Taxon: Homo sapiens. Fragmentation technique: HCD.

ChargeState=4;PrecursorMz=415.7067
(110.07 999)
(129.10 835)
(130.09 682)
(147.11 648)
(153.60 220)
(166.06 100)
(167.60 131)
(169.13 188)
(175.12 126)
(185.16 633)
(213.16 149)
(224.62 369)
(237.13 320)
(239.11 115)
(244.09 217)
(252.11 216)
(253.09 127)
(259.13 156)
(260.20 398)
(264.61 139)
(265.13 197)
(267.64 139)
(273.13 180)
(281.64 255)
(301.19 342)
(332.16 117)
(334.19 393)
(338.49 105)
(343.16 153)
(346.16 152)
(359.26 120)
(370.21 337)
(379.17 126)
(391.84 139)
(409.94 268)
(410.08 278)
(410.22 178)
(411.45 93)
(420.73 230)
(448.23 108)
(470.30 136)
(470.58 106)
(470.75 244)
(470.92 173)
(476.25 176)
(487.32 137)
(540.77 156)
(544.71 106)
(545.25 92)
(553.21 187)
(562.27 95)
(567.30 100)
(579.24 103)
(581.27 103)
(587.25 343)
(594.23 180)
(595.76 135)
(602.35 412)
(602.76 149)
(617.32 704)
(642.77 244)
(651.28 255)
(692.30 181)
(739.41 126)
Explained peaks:
147.11: y1 +K
260.20: y2 +L
359.26: y3 +V
487.32: y4 +Q
602.35: y5 +D
739.41: y6 +H
370.21: y6++
420.73: y7++ +T
334.19: b3 +PVH
167.60: b3++
448.23: b4 +N
224.62: b4++
562.27: b5 +N
281.64: b5++
346.16: b6++ +E
587.25: b10++
391.84: b10+++
651.28: b11++ +Q
129.10: y1-H2O
130.09: y1-NH3
470.30: y4-NH3
476.25: y8-H2O++
540.77: y9-H2O++
545.25: b5-NH3
273.13: b5-NH3++
642.77: b11-NH3++
692.30: b12-NH3++
169.13: a2
411.45: parent-NH3++++
185.16: internal VL-CO
213.16: internal VL
237.13: internal VH
239.11: internal TH
244.09: internal NE
252.11: internal HN
253.09: internal HD
343.16: internal DQV
110.07: immonium H
Call: PVHNNEETHDQVLK
Reliability: almost certain, 99%
Formula: C70H110N22O25; Calculated mass: 1658.8012 Da; Intensity explained: 69%; Species: Homo sapiens; Measured neutral mass: 1658.798 Da; Order not shown by the fragments: P1-H3